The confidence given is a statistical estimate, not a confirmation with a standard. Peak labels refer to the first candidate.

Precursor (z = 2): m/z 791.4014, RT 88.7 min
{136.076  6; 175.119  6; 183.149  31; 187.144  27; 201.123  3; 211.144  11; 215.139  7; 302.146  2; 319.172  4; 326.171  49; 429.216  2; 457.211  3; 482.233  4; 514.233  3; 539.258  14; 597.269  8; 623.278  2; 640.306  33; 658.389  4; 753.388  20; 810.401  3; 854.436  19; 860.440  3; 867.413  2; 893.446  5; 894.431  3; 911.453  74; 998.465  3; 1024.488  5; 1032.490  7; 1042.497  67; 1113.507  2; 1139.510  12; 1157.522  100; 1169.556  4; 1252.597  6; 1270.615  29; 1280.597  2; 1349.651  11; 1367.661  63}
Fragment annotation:
mz,ion
175.119,y1 +R
319.172,y3 +SG
482.233,y4 +Y
539.258,y5 +G
640.306,y6 +T
753.388,y7 +I
854.436,y8 +T
911.453,y9 +G
1042.497,y10 +M
1157.522,y11 +D
1270.615,y12 +L
1367.661,y13 +P
215.139,b2 +TL
302.146,y3-17
623.278,y6-17
893.446,y9-18
894.431,y9-17
1024.488,y10-18
1139.510,y11-18
1252.597,y12-18
1349.651,y13-18
187.144,a2
183.149,internal LP-28
211.144,internal LP
326.171,internal PLD
457.211,internal PLDM
514.233,internal PLDMG
136.076,imm Y
Best match: TLPLDMGTITGYSGR [0.99]
Molecular formula: C68H112N18O23S | Monoisotopic mass: 1580.7868 Da | Precursor mass error: +0.9 ppm | Intensity explained: 93% | Bond coverage: 12 of 14 | Residues the ladder does not order: T1-L2, S13-G14

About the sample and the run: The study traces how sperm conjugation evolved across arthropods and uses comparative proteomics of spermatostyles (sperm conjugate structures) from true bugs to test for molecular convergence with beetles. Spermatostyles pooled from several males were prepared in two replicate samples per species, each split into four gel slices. Conditions of this sample: organism: Cuerna striata; material: spermatostyles (pooled from several males); extract: SDS-PAGE gel slice, in-gel tryptic digest; fraction: gel slice 2. Enzyme: trypsin. The experiment used Orbitrap Fusion Lumos as its mass spectrometer.